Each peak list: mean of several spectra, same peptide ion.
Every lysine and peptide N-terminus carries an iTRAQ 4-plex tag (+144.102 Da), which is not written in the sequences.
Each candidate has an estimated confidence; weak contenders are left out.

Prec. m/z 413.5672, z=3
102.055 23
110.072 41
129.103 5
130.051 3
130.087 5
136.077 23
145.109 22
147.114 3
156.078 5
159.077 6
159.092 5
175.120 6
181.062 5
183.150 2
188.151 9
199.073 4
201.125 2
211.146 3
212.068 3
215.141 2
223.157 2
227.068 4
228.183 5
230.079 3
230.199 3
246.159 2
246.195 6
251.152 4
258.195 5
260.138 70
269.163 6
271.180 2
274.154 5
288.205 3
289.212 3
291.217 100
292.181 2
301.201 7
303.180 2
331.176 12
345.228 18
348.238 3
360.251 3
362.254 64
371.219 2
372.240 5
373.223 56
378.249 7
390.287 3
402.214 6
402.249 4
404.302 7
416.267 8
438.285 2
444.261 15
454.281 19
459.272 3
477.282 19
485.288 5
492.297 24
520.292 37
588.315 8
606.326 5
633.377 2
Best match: DIFIEDAK, 99%
Mods: only the fixed ones; Chemical formula: C51[13C]6H91N11[15N]2O17; Matched intensity: 60%; Order not fixed by the main ion series: none
Marked peaks: imm E = 102.055; tag ion = 145.109; b1 = 260.138; y1 = 291.217; a2 = 345.228; y2 = 362.254; b2 = 373.223; y3-H2O = 459.272; y3 = 477.282; a3 = 492.297; b3 = 520.292; y4-H2O = 588.315; y4 = 606.326; b4 = 633.377

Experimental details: Source organism: Plasmodium falciparum. Fragmentation technique: HCD.